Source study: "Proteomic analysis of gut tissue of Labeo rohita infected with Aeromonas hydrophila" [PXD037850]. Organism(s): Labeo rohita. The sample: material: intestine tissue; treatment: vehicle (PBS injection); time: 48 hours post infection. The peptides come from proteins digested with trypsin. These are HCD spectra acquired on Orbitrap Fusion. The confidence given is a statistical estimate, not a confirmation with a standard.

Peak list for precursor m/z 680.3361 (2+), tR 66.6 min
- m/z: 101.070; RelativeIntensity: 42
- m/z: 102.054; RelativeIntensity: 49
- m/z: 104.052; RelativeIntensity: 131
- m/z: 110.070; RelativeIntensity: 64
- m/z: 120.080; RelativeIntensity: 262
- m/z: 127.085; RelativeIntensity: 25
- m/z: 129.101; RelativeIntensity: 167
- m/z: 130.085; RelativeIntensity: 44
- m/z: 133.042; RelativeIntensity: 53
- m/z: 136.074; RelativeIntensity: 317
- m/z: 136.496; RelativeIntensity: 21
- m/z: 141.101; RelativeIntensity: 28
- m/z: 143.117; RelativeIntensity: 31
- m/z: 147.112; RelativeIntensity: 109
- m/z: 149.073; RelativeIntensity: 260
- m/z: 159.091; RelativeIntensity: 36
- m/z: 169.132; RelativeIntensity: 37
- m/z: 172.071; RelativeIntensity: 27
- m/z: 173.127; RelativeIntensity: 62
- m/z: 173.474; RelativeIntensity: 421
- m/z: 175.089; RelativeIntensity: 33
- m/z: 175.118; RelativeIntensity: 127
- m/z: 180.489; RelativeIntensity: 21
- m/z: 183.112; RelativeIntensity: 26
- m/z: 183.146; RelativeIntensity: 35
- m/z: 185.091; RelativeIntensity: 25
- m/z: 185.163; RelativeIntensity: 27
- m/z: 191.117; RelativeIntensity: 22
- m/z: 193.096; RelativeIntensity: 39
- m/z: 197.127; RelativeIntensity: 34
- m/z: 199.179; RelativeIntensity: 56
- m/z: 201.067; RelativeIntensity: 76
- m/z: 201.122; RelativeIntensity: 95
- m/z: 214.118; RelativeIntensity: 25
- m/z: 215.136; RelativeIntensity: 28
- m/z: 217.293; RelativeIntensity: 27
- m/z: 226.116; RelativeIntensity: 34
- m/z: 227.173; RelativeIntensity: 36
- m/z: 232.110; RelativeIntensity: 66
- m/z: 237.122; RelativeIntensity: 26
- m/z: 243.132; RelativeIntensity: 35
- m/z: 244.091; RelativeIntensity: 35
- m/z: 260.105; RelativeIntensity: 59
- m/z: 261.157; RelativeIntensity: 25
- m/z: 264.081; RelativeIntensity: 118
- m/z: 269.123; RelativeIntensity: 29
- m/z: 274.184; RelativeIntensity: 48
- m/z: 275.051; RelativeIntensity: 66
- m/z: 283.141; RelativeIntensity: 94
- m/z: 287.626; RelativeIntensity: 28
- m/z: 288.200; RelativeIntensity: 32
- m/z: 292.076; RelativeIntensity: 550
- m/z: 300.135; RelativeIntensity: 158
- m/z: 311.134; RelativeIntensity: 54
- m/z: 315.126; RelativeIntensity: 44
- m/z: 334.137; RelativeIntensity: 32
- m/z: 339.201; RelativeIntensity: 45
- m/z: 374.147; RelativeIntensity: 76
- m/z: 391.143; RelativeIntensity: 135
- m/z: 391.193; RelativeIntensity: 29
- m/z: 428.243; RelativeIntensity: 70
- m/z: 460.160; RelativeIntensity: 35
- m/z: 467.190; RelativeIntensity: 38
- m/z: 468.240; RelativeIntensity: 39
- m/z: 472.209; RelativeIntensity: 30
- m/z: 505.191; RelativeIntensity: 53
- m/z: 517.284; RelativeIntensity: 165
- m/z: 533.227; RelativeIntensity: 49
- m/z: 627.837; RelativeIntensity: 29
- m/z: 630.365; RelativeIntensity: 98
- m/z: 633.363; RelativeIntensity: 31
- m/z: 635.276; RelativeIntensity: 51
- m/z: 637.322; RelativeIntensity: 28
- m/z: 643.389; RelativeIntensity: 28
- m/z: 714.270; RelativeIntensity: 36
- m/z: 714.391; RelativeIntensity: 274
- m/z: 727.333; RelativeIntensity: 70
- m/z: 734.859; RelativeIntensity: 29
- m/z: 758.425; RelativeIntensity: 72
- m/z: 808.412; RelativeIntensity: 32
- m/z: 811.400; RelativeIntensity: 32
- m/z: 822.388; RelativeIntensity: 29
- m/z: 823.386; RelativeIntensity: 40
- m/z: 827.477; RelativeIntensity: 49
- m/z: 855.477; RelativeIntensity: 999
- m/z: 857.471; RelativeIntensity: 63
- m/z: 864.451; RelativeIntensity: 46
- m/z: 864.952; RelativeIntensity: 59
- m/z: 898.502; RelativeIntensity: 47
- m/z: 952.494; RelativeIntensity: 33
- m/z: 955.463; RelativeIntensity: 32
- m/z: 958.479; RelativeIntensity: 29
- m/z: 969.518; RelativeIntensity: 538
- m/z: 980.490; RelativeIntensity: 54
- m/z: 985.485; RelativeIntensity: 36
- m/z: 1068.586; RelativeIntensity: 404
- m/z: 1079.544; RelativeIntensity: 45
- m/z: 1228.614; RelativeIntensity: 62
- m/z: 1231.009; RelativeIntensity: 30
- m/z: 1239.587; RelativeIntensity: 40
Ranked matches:
#1 MC[+57.0215]VNPQLGWVR - very strong
Modified residues: carbamidomethylation on C2
Calculated monoisotopic mass: 1358.6587 Da
Error: -0.8 ppm
Share of listed intensity explained: 46%
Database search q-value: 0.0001
Neutral mass: 1358.658 Da
Order not fixed by the main ion series: G8-W9
Fragment ions: 101.070: Q immonium; 104.052: M immonium; 133.042: C(cam) immonium; 159.091: W immonium; 175.118: y(1); 214.118: internal-VN; 226.116: internal-PQ; 232.110: internal-C[+57.0215]V-CO; 260.105: internal-C[+57.0215]V; 264.081: a(2); 274.184: y(2); 292.076: b(2); 339.201: internal-PQL; 374.147: internal-C[+57.0215]VN; 391.143: b(3); 428.243: y(7)^2+; 517.284: y(4); 630.365: y(5); 758.425: y(6); 855.477: y(7); 952.494: y(8)-NH3; 969.518: y(8); 1068.586: y(9); 1228.614: y(10)